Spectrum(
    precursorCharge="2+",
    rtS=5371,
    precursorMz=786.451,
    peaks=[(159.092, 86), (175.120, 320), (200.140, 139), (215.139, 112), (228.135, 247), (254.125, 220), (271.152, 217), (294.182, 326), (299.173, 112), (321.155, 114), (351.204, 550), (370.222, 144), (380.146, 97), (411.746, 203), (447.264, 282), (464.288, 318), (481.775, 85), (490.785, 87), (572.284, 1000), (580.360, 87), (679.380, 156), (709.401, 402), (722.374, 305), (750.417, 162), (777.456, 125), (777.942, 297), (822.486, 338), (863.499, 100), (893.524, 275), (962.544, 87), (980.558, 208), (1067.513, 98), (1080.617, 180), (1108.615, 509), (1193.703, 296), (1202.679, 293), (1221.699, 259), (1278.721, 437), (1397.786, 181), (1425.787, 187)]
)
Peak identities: {"294.182": "y2+ +FK", "351.204": "y3+ +G", "464.288": "y4+ +L", "679.380": "y6+ +SQ", "750.417": "y7+ +A", "863.499": "y8+ +I", "1202.679": "y11+ +PIE", "271.152": "b2+ +NR", "370.222": "b3+ +V", "580.360": "b5+ +PI", "709.401": "b6+ +E", "822.486": "b7+ +I", "411.746": "b7++", "893.524": "b8+ +A", "447.264": "b8++", "980.558": "b9+ +S", "490.785": "b9++", "1108.615": "b10+ +Q", "1221.699": "b11+ +L", "1278.721": "b12+ +G", "1425.787": "b13+ +F", "254.125": "b2-NH3+", "962.544": "b9-H2O+", "481.775": "b9-H2O++", "1080.617": "a10+", "1193.703": "a11+", "1397.786": "a13+", "777.942": "parent-NH3++", "299.173": "int(QLG)"}
Peptide call: NRVPIEIASQLGFK
Confidence in the match: 0.99
Not ruled out: none close
Modifications: none
Chemical formula: C71H118N20O20
Theoretical neutral mass: 1570.8831 Da
Protein: Carboxylic ester hydrolase (101740845, A0A8R2AIW5)
Protein's organism: Bombyx mori
Precursor neutral mass: 1570.887 Da

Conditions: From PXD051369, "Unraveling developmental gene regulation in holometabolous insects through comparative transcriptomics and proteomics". organism=Bombyx mori. Sample details: material: whole animal; time: pupa, day 3 post-pupation; stage: pupa. Proteins were cut into peptides with trypsin. Spectra from Orbitrap Exploris 480, fragmentation method HCD.